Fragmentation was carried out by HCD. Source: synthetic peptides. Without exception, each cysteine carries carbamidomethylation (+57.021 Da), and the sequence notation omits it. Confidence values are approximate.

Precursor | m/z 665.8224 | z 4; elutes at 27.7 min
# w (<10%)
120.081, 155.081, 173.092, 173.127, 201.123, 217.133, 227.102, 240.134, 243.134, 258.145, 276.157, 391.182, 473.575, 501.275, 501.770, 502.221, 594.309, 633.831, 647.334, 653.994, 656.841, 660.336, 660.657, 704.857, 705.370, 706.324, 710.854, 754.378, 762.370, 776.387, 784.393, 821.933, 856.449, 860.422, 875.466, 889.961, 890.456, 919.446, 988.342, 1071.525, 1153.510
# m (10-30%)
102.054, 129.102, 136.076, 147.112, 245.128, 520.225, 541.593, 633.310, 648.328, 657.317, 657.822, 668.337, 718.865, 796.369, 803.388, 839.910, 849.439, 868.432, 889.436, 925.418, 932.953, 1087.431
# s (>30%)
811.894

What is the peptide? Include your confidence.
#1 VLSHRHRDGYNTADIEYLEDEK, probability 99%

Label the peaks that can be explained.
102.054  immonium E
129.102  y(1)-H2O
136.076  immonium Y
147.112  y(1)
155.081  internal-TA-H2O
173.092  internal-TA
173.127  internal-LS-CO
201.123  internal-LS
243.134  internal-IE
258.145  y(2)-H2O
276.157  y(2)
391.182  y(3)
501.275  b(8)++
502.221  y(4)-H2O
520.225  y(4)
541.593  b(14)+++
633.310  y(5)
668.337  b(11)++
718.865  b(12)++
754.378  b(13)++
796.369  y(6)
803.388  b(14)-NH3++
811.894  b(14)++
868.432  b(15)++
925.418  y(7)
932.953  b(16)++
1153.510  y(9)

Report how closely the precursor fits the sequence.
The calculated m/z equals 665.8229; accordingly, the error equals -0.8 ppm.

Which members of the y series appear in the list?
y1, y2, y3, y4, y5, y6, y7 and y9.

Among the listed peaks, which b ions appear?
b8, b11, b12, b13, b14, b15 and b16.

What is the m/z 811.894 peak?
The m/z 811.894 peak is b(14)++, meaning the first 14 residues (VLSHRHRDGYNTAD), charge 2+.